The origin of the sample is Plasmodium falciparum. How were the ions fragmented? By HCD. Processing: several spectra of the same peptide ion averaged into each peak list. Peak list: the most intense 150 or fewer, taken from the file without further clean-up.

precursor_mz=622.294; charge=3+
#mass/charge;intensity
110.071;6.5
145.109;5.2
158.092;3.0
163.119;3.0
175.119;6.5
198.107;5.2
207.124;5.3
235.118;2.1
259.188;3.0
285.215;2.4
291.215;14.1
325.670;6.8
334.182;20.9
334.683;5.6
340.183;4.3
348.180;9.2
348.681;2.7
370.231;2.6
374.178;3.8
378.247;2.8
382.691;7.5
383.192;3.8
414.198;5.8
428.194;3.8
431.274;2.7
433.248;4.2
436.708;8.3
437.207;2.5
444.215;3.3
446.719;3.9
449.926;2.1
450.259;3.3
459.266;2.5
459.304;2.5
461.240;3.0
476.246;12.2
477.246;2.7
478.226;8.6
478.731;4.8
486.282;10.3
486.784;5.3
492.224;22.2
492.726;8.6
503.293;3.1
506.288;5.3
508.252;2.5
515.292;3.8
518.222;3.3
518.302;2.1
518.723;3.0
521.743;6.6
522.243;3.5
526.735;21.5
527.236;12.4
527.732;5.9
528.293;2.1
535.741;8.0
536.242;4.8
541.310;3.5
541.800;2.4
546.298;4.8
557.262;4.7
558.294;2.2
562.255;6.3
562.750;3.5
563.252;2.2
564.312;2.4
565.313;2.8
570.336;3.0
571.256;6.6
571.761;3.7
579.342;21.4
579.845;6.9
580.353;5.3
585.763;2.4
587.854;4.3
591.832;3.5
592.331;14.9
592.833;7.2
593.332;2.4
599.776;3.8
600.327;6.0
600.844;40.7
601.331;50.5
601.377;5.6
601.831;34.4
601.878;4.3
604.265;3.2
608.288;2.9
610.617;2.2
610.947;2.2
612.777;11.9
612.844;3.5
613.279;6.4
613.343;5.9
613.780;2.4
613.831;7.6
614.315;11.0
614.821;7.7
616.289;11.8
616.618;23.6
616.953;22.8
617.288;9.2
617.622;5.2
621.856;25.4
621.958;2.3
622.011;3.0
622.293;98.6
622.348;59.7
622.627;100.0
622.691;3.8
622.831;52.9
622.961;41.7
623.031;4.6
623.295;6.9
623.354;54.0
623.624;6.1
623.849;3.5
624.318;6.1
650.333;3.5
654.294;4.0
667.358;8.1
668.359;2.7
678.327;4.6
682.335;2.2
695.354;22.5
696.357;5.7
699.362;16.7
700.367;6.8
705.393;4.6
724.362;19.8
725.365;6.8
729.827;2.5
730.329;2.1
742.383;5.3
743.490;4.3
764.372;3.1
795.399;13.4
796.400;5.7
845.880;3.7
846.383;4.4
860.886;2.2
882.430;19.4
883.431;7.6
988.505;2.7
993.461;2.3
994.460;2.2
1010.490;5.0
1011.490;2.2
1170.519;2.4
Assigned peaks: y1 at 175.119, y4 at 476.246, y6 at 724.362, y7 at 795.399, y8 at 882.430, y9 at 1010.490, y10 at 1170.519, y10++ at 585.763, y11++ at 654.294, b2 at 461.240, b3 at 558.294, b4 at 695.354, b4++ at 348.180, b5++ at 428.194, b6++ at 492.224, b7++ at 535.741, b8++ at 571.256, b13++ at 845.880, y1-NH3 at 158.092, y9-NH3 at 993.461, b2-NH3 at 444.215, b4-NH3 at 678.327, b7-H2O++ at 526.735, b8-H2O++ at 562.255, b9-H2O++ at 612.777, b11-H2O++ at 729.827, a2 at 433.248, a4 at 667.358, prec-H2O+++ at 616.289, prec-NH3+++ at 616.618, prec+++ at 622.293, H immonium at 110.071, intact tag at 145.109, b4++ isotope at 348.681, y4 isotope at 477.246, b6++ isotope at 492.726, b7-H2O++ isotope at 527.236, b7-H2O++ 2nd isotope at 527.732, b7++ isotope at 536.242, b8-H2O++ isotope at 562.750, b8-H2O++ 2nd isotope at 563.252, b8++ isotope at 571.761, b9-H2O++ isotope at 613.279, b9-H2O++ 2nd isotope at 613.780, prec-NH3+++ isotope at 616.953, prec-NH3+++ 2nd isotope at 617.288, prec-NH3+++ 3rd isotope at 617.622, prec+++ isotope at 622.627, prec+++ 2nd isotope at 622.961, prec+++ 3rd isotope at 623.295, a4 isotope at 668.359, b4 isotope at 696.357, y6 isotope at 725.365, b11-H2O++ isotope at 730.329, y7 isotope at 796.400, b13++ isotope at 846.383, y8 isotope at 883.431, y9-NH3 isotope at 994.460, y9 isotope at 1011.490
Hits:
1. [+144.1021]-RC[+57.0215]PHC[+57.0215]QSATFSVDR | 0.99
Elemental formula: C73[13C]3H121N26[15N]O24S2
Calculated mass: 1863.8590 Da